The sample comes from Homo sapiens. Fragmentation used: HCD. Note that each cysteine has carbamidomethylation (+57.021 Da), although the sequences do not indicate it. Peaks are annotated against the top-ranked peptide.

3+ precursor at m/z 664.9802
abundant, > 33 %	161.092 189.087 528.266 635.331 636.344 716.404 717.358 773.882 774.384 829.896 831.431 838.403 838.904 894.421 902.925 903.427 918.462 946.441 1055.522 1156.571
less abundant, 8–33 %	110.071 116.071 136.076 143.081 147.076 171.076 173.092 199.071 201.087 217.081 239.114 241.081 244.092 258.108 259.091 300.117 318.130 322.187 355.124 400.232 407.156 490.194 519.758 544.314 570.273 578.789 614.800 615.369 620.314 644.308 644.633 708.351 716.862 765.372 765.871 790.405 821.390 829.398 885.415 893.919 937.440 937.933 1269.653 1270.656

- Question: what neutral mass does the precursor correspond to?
  Neutral mass: 1991.919 Da; formula: (m/z − 1.00728) × 3.

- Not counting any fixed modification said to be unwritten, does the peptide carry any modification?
  No, there is none to report.

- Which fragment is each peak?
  [(110.07, "imm(H)"), (136.08, "imm(Y)"), (147.08, "y1"), (161.09, "a2"), (171.08, "b2-18"), (173.09, "TA internal"), (189.09, "b2"), (199.07, "SE-18 internal"), (217.08, "SE internal"), (239.11, "TH internal"), (241.08, "EE-18 internal"), (244.09, "EN internal"), (258.11, "y2-17"), (259.09, "EE internal"), (300.12, "b3-18"), (318.13, "b3"), (407.16, "ENY internal"), (528.27, "y9^2+"), (544.31, "y4"), (570.27, "y10-17^2+"), (578.79, "y10^2+"), (635.33, "y11^2+"), (708.35, "y12-17^2+"), (716.40, "y6"), (716.86, "y12^2+"), (717.36, "y12^2+ iso1"), (765.37, "y13-17^2+"), (765.87, "y13-17^2+ iso1"), (773.88, "y13^2+"), (774.38, "y13^2+ iso1"), (829.40, "y14-18^2+"), (829.90, "y14-17^2+"), (831.43, "y7"), (838.40, "y14^2+"), (838.90, "y14^2+ iso1"), (893.92, "y15-18^2+"), (894.42, "y15-18^2+ iso1"), (902.93, "y15^2+"), (903.43, "y15^2+ iso1"), (918.46, "y8"), (937.44, "y16-18^2+"), (937.93, "y16-17^2+"), (946.44, "y16^2+"), (1055.52, "y9"), (1156.57, "y10"), (1269.65, "y11"), (1270.66, "y11 iso1")]

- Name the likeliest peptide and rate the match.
  TSEENYLTHSDTARIQQ
Match probability: 99%
Also possible: none in contention

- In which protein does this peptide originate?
  tRNA (adenine(37)-N6)-methyltransferase (TRMO, Q9BU70), residues 226 to 242.

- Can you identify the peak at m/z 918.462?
  The ion y8 accounts for m/z 918.462: the last 8 residues (SDTARIQQ), charge 1+.

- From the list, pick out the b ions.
  b2 and b3.